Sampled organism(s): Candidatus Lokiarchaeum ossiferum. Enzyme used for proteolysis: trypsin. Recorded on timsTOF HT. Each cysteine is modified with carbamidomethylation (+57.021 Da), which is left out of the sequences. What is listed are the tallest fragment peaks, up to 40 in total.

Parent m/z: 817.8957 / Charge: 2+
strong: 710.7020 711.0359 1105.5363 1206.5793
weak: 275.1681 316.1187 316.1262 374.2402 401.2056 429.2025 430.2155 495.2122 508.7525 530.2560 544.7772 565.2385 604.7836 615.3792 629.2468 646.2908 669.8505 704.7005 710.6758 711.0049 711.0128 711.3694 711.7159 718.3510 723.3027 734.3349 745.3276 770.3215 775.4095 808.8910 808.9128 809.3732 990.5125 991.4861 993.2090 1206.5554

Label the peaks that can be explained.
- y2 +QK, 275.1681
- y3 +V, 374.2402
- y5 +QL, 615.3792
- y6 +C, 775.4095
- y8 +SQ, 990.5125
- y9 +D, 1105.5363
- y10 +T, 1206.5793
- b3 +SNN, 316.1262
- b4 +L, 429.2025
- b5 +T, 530.2560
- precursor-H2O++, 808.8910
- precursor-NH3++, 809.3732

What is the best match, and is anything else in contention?
SNNLTDSQCQLVQK - 99%